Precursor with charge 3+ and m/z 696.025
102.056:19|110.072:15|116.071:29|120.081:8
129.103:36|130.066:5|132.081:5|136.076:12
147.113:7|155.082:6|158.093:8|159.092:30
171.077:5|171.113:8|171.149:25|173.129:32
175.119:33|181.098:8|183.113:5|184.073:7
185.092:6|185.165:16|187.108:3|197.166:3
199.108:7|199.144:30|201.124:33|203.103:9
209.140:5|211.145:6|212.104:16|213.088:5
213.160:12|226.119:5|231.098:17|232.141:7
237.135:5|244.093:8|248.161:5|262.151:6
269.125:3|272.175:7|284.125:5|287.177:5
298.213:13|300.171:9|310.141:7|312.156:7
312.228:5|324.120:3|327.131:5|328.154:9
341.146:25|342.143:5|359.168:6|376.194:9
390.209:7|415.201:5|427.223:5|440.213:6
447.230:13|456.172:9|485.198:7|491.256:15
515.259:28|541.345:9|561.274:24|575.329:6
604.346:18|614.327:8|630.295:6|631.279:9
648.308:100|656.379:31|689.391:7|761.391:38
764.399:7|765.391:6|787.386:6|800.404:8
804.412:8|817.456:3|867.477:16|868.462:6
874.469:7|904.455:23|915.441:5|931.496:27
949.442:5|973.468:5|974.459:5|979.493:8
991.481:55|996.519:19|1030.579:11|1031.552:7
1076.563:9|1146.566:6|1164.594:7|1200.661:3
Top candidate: KIWLDPNEVSE[Methyl]ISNANSR
Certainty: 0.90
Modified residues: methylation on E11
Share of listed intensity explained: 43%
Bond coverage: 14 of 17
Protein: Ribosomal protein L19 (NCU05804, Q7S5N9)
Organism: Neurospora crassa
Order taken from the database: I2-L4, P6-N7
Annotated peaks: 175.119 y1, 262.151 y2, 376.194 y3, 447.230 y4, 561.274 y5, 648.308 y6, 761.391 y7, 904.455 y8, 991.481 y9, 979.493 y17(2+), 541.345 b4, 656.379 b5, 867.477 b7, 996.519 b8, 158.093 y1-17, 359.168 y3-17, 630.295 y6-18, 631.279 y6-17, 973.468 y9-18, 974.459 y9-17, 1164.594 b10-18, 327.131 DPN internal, 341.146 PNE internal, 415.201 WLD internal, 440.213 LDPN internal, 456.172 DPNE internal, 102.056 immonium E, 159.092 immonium W

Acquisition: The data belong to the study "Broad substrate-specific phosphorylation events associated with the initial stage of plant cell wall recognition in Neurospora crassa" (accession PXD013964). Biological source: Neurospora crassa. The sample: strain: FGSC 2489; genotype: wild type; medium: Vogel's salts, pre-grown on 2% sucrose; treatment: D-galacturonic acid + L-rhamnose; dose: 1 mM each; time: 2 minute. Proteins were cut into peptides with trypsin. Measured on Q Exactive.